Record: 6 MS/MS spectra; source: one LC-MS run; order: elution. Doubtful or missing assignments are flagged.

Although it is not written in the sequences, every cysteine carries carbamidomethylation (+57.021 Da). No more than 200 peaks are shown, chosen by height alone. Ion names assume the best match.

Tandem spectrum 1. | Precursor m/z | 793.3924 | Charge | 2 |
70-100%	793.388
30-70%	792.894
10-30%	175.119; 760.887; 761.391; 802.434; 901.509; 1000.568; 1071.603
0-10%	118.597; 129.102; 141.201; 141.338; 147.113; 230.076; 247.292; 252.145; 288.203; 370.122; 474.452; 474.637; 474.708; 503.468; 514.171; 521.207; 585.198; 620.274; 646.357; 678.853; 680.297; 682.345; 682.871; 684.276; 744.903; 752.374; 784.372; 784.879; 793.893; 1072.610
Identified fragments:
  175.12 y1
  802.43 y7
  901.51 y8
  1000.57 y9
  1071.60 y10
  230.08 b2
  514.17 b4
  585.20 b5
  684.28 b6
  521.21 b5-CH4SO
  620.27 b6-CH4SO
  760.89 parent-CH4SO++
  784.37 parent-NH3++
  792.89 parent++
  761.39 parent-CH4SO++ M+1
  784.88 parent-NH3++ M+1
  1072.61 y10 M+1
Plausible peptides:
1. NDM(ox)HAVVANELVTR via the M+1 peak - likely, 75%
2. NDMH(ox)AVVANELVTR via the M+1 peak - long shot, 15%
The doubt is over which residue is modified.

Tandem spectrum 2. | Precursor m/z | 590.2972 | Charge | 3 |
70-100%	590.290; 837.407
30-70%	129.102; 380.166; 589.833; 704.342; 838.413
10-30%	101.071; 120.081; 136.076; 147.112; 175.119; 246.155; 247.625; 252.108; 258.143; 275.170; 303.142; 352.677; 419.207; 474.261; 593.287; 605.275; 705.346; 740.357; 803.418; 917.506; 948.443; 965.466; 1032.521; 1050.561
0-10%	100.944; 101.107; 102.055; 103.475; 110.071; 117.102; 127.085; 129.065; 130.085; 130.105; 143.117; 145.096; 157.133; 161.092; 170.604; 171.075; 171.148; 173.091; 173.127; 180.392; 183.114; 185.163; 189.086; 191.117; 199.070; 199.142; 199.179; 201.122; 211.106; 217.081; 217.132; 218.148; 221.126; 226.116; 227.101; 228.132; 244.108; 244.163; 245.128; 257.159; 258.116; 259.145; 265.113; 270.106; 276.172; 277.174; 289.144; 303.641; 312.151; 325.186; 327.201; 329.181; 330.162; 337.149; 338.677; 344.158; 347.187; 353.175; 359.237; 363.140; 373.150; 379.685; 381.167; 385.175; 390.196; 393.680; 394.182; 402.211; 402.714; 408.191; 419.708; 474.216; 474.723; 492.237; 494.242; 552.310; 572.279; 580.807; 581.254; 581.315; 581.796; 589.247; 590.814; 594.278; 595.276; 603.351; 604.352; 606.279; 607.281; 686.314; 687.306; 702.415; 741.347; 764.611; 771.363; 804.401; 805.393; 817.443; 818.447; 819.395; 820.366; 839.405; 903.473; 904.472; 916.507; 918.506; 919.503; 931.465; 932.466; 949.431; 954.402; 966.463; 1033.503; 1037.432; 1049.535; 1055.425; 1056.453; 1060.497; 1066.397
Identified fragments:
  175.12 y1
  492.24 y4
  593.29 y5
  740.36 y6
  837.41 y7
  419.21 y7++
  965.47 y8
  252.11 b2
  380.17 b3
  605.28 b5
  303.14 b5++
  704.34 b6
  352.68 b6++
  803.42 b7
  402.21 b7++
  931.47 b8
  819.40 y7-H2O
  948.44 y8-NH3
  363.14 b3-NH3
  344.16 b6-NH3++
  903.47 a8
  161.09 int TS-CO
  171.08 int TS-H2O
  171.15 int VV-CO
  189.09 int TS
  199.14 int VV
  217.13 int PF-CO
  226.12 int QP
  228.13 int QV
  245.13 int PF
  325.19 int PQV
  327.20 int QVV
  552.31 int PQVVQ
  101.07 imm Q
  102.06 imm E
  110.07 imm H
  120.08 imm F
  303.64 b5++ M+1
  353.18 b6++ M+1
  381.17 b3 M+1
  402.71 b7++ M+1
  419.71 y7++ M+1
  606.28 b5 M+1
  607.28 b5 M+2
  705.35 b6 M+1
  838.41 y7 M+1
  904.47 a8 M+1
  932.47 b8 M+1
  966.46 y8 M+1
Plausible peptides:
1. NHQPQVVQPFTSTER via the M+1 peak - near certain, 99%

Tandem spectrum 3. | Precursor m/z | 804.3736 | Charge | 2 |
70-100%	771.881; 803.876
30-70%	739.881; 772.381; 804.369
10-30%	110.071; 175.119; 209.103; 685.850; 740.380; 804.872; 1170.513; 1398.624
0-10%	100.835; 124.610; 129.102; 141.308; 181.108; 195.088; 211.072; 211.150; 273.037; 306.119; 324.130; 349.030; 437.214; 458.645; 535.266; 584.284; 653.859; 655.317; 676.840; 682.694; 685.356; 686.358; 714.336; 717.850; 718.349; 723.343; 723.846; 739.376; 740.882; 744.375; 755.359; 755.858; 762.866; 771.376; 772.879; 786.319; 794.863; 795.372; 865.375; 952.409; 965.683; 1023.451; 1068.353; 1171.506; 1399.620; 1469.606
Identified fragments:
  175.12 y1
  535.27 y4
  865.38 y8
  952.41 y9
  1023.45 y10
  1170.51 y11
  1398.62 y13
  209.10 b2
  324.13 b3
  437.21 b4
  584.28 b5
  655.32 b6
  306.12 b3-H2O
  181.11 a2
  794.86 parent-H2O++
  110.07 imm H
  1171.51 y11 M+1
  1399.62 y13 M+1
Plausible peptides:
1. HADIFASASGDCTVR via the M+1 peak - very likely, 90%

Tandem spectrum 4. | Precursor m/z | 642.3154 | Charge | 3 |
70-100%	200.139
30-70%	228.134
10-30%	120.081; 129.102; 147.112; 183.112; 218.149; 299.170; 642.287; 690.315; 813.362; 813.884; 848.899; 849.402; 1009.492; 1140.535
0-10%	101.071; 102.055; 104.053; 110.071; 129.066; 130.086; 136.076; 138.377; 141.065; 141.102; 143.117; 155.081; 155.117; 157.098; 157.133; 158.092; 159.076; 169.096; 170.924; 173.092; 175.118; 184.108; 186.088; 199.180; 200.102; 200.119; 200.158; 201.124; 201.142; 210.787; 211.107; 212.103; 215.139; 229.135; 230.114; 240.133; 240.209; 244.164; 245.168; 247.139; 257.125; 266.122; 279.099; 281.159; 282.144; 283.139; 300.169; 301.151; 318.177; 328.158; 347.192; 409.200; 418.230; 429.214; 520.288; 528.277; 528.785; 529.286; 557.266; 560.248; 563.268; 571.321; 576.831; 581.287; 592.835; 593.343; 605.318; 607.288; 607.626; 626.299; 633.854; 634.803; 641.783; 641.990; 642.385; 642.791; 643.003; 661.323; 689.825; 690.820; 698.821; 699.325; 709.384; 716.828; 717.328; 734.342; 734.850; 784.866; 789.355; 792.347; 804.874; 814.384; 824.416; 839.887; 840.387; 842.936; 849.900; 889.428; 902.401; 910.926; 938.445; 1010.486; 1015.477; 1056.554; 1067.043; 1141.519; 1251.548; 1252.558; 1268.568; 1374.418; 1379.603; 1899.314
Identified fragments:
  147.11 y1
  218.15 y2
  347.19 y3
  418.23 y4
  581.29 y5
  709.38 y6
  824.42 y7
  938.45 y8
  1009.49 y9
  1140.54 y10
  1268.57 y11
  634.80 y11++
  698.82 y12++
  734.34 y13++
  784.87 y14++
  848.90 y16++
  228.13 b2
  299.17 b3
  528.28 b6
  129.10 y1-H2O
  130.09 y1-NH3
  201.12 y2-NH3
  1251.55 y11-NH3
  1379.60 y12-NH3
  689.83 y12-H2O++
  690.32 y12-NH3++
  804.87 y15-NH3++
  839.89 y16-H2O++
  211.11 b2-NH3
  281.16 b3-H2O
  282.14 b3-NH3
  200.14 a2
  129.07 int AG
  141.07 int GT-H2O
  155.08 int TA-H2O
  158.09 int AN-CO
  159.08 int GT
  173.09 int TA
  186.09 int AN
  200.10 int AQ
  212.10 int AGT-H2O
  230.11 int AGT
  257.13 int QQ
  283.14 int TAQ-H2O
  301.15 int TAQ
  101.07 imm Q
  102.06 imm E
  104.05 imm M
  136.08 imm Y
  201.14 a2 M+1
  229.14 b2 M+1
  690.82 y12-NH3++ M+1
  699.33 y12++ M+1
  734.85 y13++ M+1
  840.39 y16-H2O++ M+1
  849.40 y16++ M+1
  849.90 y16++ M+2
  1252.56 y11-NH3 M+1
Plausible peptides:
1. NLAGTAQQMANDKYAEAK via the M+1 peak - near certain, 99%

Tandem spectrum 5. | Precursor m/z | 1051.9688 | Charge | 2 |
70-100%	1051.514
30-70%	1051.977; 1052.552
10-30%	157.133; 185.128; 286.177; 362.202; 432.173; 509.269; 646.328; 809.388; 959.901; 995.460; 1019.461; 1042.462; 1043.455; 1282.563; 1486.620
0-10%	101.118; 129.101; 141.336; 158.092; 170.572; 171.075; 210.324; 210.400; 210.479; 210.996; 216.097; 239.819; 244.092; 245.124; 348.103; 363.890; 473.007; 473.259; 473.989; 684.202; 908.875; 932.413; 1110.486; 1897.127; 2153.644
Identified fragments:
  362.20 y3
  509.27 y4
  646.33 y5
  809.39 y6
  995.46 y7
  1110.49 y8
  1282.56 y10
  1486.62 y12
  908.88 y15++
  185.13 b2
  286.18 b3
  129.10 y1-H2O
  1043.46 b11-CH4SO
  157.13 a2
  1019.46 parent-CH4SO++
  1042.46 parent-H2O++
  216.10 int SQ
  244.09 int QD
  432.17 int TSQD
Plausible peptides:
1. AITSQDGM(ox)TADWYHFNTK via the M+1 peak - near certain, 99%

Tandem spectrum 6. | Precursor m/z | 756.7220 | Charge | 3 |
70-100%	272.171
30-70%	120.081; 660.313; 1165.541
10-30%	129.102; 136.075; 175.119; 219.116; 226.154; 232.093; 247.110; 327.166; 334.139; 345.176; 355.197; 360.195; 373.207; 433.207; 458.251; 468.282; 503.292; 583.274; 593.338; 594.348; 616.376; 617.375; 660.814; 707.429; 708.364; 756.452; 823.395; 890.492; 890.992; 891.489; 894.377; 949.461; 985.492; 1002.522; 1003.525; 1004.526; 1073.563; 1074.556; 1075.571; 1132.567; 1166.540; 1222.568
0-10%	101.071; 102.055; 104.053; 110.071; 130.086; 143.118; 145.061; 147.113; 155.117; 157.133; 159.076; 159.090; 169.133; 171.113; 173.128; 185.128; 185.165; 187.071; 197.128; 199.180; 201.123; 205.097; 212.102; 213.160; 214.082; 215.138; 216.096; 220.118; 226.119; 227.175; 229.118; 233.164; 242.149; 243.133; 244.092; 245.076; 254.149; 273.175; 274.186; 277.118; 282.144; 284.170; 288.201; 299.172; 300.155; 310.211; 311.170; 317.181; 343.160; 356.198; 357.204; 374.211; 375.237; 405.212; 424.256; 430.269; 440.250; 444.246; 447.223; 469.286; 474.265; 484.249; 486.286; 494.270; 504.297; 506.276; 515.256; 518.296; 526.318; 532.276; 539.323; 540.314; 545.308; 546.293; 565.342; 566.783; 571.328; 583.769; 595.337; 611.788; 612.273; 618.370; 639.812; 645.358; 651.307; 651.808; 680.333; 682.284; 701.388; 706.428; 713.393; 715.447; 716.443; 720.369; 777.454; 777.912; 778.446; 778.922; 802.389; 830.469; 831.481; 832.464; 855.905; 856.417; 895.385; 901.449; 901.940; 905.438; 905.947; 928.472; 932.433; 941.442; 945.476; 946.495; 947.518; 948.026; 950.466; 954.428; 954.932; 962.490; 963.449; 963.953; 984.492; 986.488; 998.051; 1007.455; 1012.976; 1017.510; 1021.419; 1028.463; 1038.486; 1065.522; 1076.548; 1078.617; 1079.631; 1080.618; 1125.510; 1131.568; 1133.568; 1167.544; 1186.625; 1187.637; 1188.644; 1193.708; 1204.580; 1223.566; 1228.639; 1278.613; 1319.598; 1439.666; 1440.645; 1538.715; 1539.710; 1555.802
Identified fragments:
  175.12 y1
  272.17 y2
  484.25 y4
  1165.54 y10
  583.27 y10++
  1278.61 y11
  639.81 y11++
  708.36 y19+++
  145.06 b2
  232.09 b3
  345.18 b4
  214.08 b3-H2O
  327.17 b4-H2O
  440.25 b5-H2O
  539.32 b6-H2O
  317.18 a4
  310.21 int VIP
  334.14 int GFE
  433.21 int VGFE
  102.06 imm E
  110.07 imm H
  120.08 imm F
  273.18 y2 M+1
  1166.54 y10 M+1
  1167.54 y10 M+2
Plausible peptides:
1. SGSLIVGFEVIPCSVTHPDPR via the M+1 peak - very likely, 90%

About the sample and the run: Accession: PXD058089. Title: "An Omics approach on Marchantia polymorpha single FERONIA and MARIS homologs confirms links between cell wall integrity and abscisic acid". The sample derives from Marchantia polymorpha. Sample details: run type: fraction series; material: thallus with rhizoids; pooled conditions: Tak-1, Tak-2, Mpfer-1, Mpmri-1; extract: strong cation exchange fractionation; fraction: SCX fraction 8. The digest was prepared with trypsin. The instrument was Q Exactive Plus, and the fragmentation method was HCD.